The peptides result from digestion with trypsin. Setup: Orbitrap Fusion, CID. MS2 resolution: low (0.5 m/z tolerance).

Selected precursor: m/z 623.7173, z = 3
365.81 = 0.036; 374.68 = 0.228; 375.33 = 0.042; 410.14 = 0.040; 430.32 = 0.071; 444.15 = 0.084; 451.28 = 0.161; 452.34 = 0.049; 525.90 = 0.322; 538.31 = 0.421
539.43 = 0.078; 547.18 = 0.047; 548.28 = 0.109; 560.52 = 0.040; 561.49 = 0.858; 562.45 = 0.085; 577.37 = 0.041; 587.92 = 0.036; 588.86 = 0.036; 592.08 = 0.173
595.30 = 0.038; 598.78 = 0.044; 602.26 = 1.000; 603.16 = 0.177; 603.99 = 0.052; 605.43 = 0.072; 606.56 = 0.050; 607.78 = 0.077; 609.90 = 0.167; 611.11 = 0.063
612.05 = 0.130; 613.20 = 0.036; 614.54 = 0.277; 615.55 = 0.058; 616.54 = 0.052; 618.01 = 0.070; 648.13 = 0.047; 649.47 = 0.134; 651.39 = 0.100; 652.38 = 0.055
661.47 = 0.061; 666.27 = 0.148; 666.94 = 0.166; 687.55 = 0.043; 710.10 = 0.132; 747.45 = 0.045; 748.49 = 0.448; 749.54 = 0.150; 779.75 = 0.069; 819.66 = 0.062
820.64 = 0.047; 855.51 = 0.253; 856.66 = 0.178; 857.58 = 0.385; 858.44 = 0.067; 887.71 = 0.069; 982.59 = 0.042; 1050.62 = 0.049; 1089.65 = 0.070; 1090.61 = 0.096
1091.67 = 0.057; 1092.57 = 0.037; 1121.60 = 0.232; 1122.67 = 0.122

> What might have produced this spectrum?
(+304.21)-REVVVYAPLSK(+304.21)
Probability: 99%

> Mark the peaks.
451.28 y1
538.31 y2
651.39 y3
748.49 y4
374.68 y4²⁺
410.14 y5²⁺
982.59 y6
444.15 b5²⁺
1050.62 b6
525.90 b6²⁺
1121.60 b7
561.49 b7²⁺
609.90 b8²⁺
666.27 b9²⁺
710.10 b10²⁺
661.47 a3
452.34 y1 13C
539.43 y2 13C
652.38 y3 13C
749.54 y4 13C
1122.67 b7 13C

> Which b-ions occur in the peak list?
b5, b6, b7, b8, b9 and b10.

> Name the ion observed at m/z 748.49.
That peak, m/z 748.49, is y4: the last 4 residues (PLSK), charge 1+.